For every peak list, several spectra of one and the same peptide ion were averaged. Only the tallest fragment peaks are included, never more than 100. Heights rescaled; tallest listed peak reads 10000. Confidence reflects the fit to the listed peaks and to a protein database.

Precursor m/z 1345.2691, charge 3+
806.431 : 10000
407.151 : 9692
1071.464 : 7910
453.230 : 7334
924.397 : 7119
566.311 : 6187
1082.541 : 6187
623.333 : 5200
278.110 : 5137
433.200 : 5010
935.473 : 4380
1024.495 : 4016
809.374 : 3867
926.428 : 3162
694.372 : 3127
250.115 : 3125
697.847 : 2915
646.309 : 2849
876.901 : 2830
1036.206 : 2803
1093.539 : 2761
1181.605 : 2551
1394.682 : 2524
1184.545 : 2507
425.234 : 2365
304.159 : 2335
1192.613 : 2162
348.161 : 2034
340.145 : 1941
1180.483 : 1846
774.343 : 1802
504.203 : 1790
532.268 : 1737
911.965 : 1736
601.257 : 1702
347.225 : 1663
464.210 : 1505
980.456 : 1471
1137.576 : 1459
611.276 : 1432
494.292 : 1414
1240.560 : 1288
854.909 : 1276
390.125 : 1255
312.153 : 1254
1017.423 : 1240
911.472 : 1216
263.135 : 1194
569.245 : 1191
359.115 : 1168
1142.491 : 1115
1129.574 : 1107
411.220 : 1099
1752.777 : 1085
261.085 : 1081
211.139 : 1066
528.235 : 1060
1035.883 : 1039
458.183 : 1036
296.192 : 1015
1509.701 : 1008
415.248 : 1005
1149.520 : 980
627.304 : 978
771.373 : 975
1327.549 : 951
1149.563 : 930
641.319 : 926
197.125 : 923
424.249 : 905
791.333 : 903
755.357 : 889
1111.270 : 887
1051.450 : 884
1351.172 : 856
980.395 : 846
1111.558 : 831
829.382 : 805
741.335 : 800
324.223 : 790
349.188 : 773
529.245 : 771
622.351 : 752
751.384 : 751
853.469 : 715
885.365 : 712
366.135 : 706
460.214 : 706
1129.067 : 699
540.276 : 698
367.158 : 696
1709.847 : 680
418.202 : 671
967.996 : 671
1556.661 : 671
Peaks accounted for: [(197.125, "internal PV"), (211.139, "internal PL"), (250.115, "a2"), (261.085, "b2-NH3"), (278.110, "b2"), (296.192, "internal PVV"), (304.159, "y2"), (324.223, "internal PLL"), (349.188, "internal PPPG"), (359.115, "internal QDD"), (367.158, "internal PPGD"), (390.125, "b3-NH3"), (407.151, "b3"), (424.249, "internal PVVQ"), (433.200, "y3"), (458.183, "internal VQDD"), (464.210, "internal PPPGD"), (504.203, "b4"), (532.268, "y4"), (601.257, "b5"), (611.276, "internal PPPGDF"), (646.309, "y5"), (697.847, "y11++"), (809.374, "y6"), (876.901, "y14++"), (924.397, "y7"), (926.428, "y15++"), (1017.423, "b9"), (1024.495, "y17++"), (1071.464, "y8"), (1180.483, "b10"), (1184.545, "y9"), (1327.549, "b11"), (1394.682, "y11"), (1509.701, "y12"), (1752.777, "y14")]
Possible peptides: {"NYEPPPGDFYFEVDDNSPVVQDDPLLFDYNVEER": "99%"}
Mods: none
Elemental formula: C183H253N41O63
Monoisotopic mass: 4032.7854 Da
Explained intensity: 46%
Cleavages seen: 20 of 33
Order not shown by the fragments: N1-Y2, P6-F9, E12-S17, P18-V19, Q21-D22, P24-L25, E33-R34

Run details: The sample originates from Zea mays. Fragmentation: CID.